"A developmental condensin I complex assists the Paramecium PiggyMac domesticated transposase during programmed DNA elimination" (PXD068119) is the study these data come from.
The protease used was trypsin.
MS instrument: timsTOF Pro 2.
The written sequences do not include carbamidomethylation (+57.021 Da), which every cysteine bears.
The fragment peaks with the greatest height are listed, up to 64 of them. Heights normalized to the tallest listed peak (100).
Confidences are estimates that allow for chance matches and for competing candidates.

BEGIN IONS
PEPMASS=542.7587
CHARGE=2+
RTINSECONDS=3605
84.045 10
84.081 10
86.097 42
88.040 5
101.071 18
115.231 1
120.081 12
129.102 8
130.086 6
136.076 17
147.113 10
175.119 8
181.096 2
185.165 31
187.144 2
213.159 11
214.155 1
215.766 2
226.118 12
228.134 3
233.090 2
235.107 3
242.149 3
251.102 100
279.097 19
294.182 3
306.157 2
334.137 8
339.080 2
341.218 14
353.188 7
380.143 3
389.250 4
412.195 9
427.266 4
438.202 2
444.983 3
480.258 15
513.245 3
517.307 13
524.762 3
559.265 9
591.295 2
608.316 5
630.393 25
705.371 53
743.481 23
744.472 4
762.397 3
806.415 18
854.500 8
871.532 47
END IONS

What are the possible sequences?
DYTPQWFK (99%)

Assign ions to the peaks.
84.045 (imm. Q-NH3); 84.081 (imm. K-NH3); 88.040 (a1); 101.071 (imm. Q); 120.081 (imm. F); 129.102 (y1-H2O); 130.086 (y1-NH3); 136.076 (imm. Y); 147.113 (y1); 226.118 (internal PQ); 251.102 (a2); 279.097 (b2); 294.182 (y2); 353.188 (y5^2+); 380.143 (b3); 412.195 (internal PQW); 480.258 (y3); 513.245 (internal TPQW); 559.265 (internal PQWF); 591.295 (y4-NH3); 608.316 (y4); 705.371 (y5); 806.415 (y6)

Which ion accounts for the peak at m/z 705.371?
The signal at m/z 705.371 corresponds to y5, namely the last 5 residues (PQWFK), charge 1+.

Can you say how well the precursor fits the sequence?
That is an error of +0.3 ppm, since the calculated m/z is 542.7585.

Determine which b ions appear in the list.
b2 and b3.

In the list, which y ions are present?
y1, y2, y3, y4, y5 and y6.